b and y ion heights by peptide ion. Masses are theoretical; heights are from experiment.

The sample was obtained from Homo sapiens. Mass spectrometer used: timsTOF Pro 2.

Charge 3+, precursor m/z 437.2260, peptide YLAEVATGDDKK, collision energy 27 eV
275.208 <51.3> (y2)
277.155 <50.6> (b2)
348.192 <43.5> (b3)
390.235 <15.6> (y3)
417.222 <39.6> (y8²⁺)
477.234 <48.7> (b4)
505.262 <43.5> (y4)
517.262 <37.0> (y10²⁺)
562.283 <71.4> (y5)
576.303 <30.5> (b5)
647.340 <35.7> (b6)
663.331 <82.5> (y6)
734.368 <100.0> (y7)
833.436 <38.3> (y8)
1033.516 <22.1> (y10)
1163.558 <20.8> (b11)

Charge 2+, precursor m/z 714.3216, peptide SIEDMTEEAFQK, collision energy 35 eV
275.171 <23.3> (y2)
330.166 <29.1> (b3)
422.240 <20.7> (y3)
445.193 <45.8> (b4)
493.277 <22.9> (y4)
576.233 <25.5> (b5)
622.320 <69.4> (y5)
677.281 <18.9> (b6)
751.362 <74.6> (y6)
806.324 <18.5> (b7)
852.410 <100.0> (y7)
935.366 <16.0> (b8)
983.450 <53.1> (y8)
1006.403 <16.4> (b9)
1098.477 <64.4> (y9)
1153.472 <10.9> (b10)
1227.520 <73.4> (y10)

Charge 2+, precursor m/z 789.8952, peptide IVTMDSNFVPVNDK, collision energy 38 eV
213.160 <72.3> (b2)
314.207 <35.8> (b3)
376.183 <32.8> (y3)
475.251 <54.0> (y4)
572.304 <76.7> (y5)
671.372 <100.0> (y6)
761.350 <19.0> (b7)
818.441 <17.5> (y7)
908.418 <43.1> (b8)
932.484 <48.9> (y8)
1019.516 <32.1> (y9)
1134.543 <38.7> (y10)
1265.583 <23.4> (y11)
1366.631 <15.3> (y12)

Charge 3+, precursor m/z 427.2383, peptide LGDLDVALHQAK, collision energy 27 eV
286.140 <42.5> (b3)
346.208 <53.2> (y3)
383.732 <37.4> (y7²⁺)
483.267 <79.2> (y4)
497.788 <36.7> (y9²⁺)
514.251 <25.2> (b5)
555.301 <100.0> (y10²⁺)
583.812 <50.3> (y11²⁺)
596.352 <51.1> (y5)
613.319 <58.3> (b6)
667.389 <100.0> (y6)
684.356 <18.7> (b7)
766.457 <73.4> (y7)
881.484 <23.0> (y8)
994.568 <15.1> (y9)

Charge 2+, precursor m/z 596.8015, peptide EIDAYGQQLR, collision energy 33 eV
243.134 <16.3> (b2)
288.203 <11.2> (y2)
358.161 <16.0> (b3)
416.262 <10.6> (y3)
429.198 <19.9> (b4)
544.320 <41.7> (y4)
601.342 <100.0> (y5)
764.405 <87.3> (y6)
835.442 <36.3> (y7)
905.400 <17.8> (b8)
950.469 <36.0> (y8)
1063.553 <18.7> (y9)

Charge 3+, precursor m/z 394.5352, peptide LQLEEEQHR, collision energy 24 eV
242.150 <42.5> (b2)
285.143 <55.0> (y4²⁺)
312.178 <66.0> (y2)
349.664 <35.0> (y5²⁺)
414.186 <40.5> (y6²⁺)
440.236 <29.5> (y3)
470.728 <34.0> (y7²⁺)
484.277 <18.5> (b4)
569.279 <30.5> (y4)
698.322 <39.0> (y5)
827.364 <100.0> (y6)
940.448 <40.0> (y7)

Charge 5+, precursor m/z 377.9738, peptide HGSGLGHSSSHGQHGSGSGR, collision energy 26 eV
232.140 <68.8> (y2)
282.120 <79.2> (b3)
319.172 <66.0> (y3)
323.656 <56.6> (b7²⁺)
329.157 <100.0> (y7²⁺)
339.141 <68.8> (b4)
376.194 <59.4> (y4)
452.225 <55.7> (b5)
454.204 <84.9> (b10²⁺)
463.226 <64.2> (y5)
490.226 <98.1> (y10²⁺)
509.247 <72.7> (b6)
520.247 <63.2> (y6)
533.742 <49.0> (y11²⁺)
620.774 <92.4> (y13²⁺)
646.306 <78.3> (b7)
657.306 <28.3> (y7)
785.365 <91.5> (y8)
820.370 <9.4> (b9)
842.386 <62.3> (y9)
907.402 <59.4> (b10)
979.445 <10.4> (y10)

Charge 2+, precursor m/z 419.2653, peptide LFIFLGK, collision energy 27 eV
261.160 <100.0> (b2)
317.218 <85.6> (y3)
464.287 <58.6> (y4)
577.371 <76.9> (y5)
724.439 <9.6> (y6)